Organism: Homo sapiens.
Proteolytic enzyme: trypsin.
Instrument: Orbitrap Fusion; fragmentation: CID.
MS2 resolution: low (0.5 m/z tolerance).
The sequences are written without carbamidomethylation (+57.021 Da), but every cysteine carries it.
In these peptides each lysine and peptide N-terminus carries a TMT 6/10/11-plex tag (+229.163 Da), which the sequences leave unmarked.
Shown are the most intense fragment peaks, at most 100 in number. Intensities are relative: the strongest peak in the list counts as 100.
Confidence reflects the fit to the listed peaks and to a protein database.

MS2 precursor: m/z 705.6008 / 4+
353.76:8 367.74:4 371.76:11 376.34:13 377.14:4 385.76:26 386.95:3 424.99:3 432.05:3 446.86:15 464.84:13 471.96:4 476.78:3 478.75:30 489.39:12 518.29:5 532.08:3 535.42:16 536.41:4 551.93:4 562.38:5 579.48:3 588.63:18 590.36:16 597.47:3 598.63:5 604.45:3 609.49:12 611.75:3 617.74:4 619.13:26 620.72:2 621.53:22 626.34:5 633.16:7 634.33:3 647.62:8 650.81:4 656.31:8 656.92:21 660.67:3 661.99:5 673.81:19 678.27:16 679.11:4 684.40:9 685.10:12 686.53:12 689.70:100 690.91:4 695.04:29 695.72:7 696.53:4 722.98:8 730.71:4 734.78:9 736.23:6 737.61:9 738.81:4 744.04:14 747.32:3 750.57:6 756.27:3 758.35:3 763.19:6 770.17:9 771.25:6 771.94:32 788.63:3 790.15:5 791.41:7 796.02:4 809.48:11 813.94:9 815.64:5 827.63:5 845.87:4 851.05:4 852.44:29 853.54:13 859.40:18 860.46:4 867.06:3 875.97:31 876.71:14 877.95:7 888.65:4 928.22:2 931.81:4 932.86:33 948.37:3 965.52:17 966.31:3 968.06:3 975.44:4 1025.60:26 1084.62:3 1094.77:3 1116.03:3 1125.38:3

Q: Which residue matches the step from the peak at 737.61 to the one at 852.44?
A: With a residue mass of 115.03, aspartate (D) matches the gap of 114.83.

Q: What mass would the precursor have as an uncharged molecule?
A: 2818.374 Da = 4 × (m/z − 1.00728).

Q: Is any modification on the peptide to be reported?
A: Affirmative: oxidation on M2.

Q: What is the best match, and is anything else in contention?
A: GM(+15.99)QAHWIGDCVGCHLDFTLK, high

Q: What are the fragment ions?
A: y1 at 376.34; y1 iso1 at 377.14; b5^2 at 385.76; b6^2 at 478.75; y2 at 489.39; b7^2 at 535.42; b3 at 562.38; y3 at 590.36; b14^3 at 619.13; b9^2 at 621.53; b15^3 at 656.92; b16^3 at 695.04; y4 at 737.61; y4 iso1 at 738.81; b5 or b12-H2O^2 at 770.17; y5 at 852.44; y5 iso1 at 853.54; b13^2 at 859.40; y13^2 at 875.97; y14^2 at 932.86; y6 at 965.52; y15^2 at 1025.60

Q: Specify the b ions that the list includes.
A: b3, b5, b6, b7, b9, b13, b14, b15 and b16.

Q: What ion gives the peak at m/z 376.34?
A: Identity of m/z 376.34: y1 - the last residue (K), charge 1+.